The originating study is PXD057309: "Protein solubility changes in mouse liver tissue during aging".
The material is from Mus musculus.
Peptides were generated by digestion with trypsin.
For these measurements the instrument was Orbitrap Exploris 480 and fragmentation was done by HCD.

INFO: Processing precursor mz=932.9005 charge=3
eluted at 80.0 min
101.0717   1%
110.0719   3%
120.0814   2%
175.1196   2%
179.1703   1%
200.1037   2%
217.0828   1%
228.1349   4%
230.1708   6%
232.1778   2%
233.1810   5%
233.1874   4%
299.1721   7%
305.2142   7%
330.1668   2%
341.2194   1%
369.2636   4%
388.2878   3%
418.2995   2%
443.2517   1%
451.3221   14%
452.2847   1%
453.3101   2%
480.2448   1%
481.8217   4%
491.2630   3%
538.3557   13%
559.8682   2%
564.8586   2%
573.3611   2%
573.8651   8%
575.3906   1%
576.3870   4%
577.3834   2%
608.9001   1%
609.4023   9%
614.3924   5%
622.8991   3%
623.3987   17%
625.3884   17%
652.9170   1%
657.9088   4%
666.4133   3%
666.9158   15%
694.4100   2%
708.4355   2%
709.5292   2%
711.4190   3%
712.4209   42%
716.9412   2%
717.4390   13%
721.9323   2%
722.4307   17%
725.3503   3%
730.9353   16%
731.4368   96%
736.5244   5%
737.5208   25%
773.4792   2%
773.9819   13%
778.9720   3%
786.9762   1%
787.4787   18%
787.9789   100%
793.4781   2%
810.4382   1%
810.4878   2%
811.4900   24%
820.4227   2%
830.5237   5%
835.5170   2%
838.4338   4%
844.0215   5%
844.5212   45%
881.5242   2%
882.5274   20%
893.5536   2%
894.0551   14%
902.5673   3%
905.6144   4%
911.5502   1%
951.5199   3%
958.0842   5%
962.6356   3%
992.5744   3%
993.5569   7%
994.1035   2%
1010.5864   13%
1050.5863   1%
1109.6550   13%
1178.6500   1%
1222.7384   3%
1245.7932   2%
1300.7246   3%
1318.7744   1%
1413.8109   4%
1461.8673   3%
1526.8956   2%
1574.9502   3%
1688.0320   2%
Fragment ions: y1+ +K[TMTpro] (451.3221) | y2+ +S (538.3557) | y3+ +S (625.3884) | y4+ +S (712.4209) | y5+ +V (811.4900) | y6+ +A (882.5274) | y7+ +Q (1010.5864) | y8+ +V (1109.6550) | y9+ +I (1222.7384) | b1+ +[TMTpro]-K[TMTpro] (737.5208) | b1++ (369.2636) | b3+ +PA (905.6144) | b3++ (453.3101) | b4+ +G (962.6356) | b4++ (481.8217) | b6++ +PS (573.8651) | b7+ +V (1245.7932) | b7++ (623.3987) | b8++ +S (666.9158) | b9+ +E (1461.8673) | b9++ (731.4368) | b10+ +L (1574.9502) | b10++ (787.9789) | b11+ +I (1688.0320) | b11++ (844.5212) | b12++ +V (894.0551) | b13++ +Q (958.0842) | y4-H2O+ (694.4100) | y5-H2O+ (793.4781) | y7-H2O+ (992.5744) | y7-NH3+ (993.5569) | b6-H2O++ (564.8586) | b7-H2O++ (614.3924) | b8-H2O++ (657.9088) | b9-H2O++ (722.4307) | b10-H2O++ (778.9720) | b11-H2O++ (835.5170) | a1+ (709.5292) | QA internal (200.1037) | SE internal (217.0828) | VQ internal (228.1349) | VQA internal (299.1721) | SEL internal (330.1668) | IVQ internal (341.2194) | SELI internal (443.2517) | imm Q (101.0717) | whole tag (305.2142)
Proposed peptide: [TMTpro]-K[TMTpro]PAGPSVSELIVQAVSSSK[TMTpro]
Posterior probability: 99%
Lower-ranked matches: none
Modifications: a TMTpro tag on the N-terminus, a TMTpro tag on K1 and a TMTpro tag on K19
Calculated monoisotopic mass: 2795.6578 Da
Precursor mass error: +7.8 ppm
Share of listed intensity explained: 76%
Bonds covered: 16 of 18
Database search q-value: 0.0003
Protein match: Histone H1.1 (H1-1, P43275)
Location: 36-54
Order not fixed by the main ion series: P2-A3, P5-S6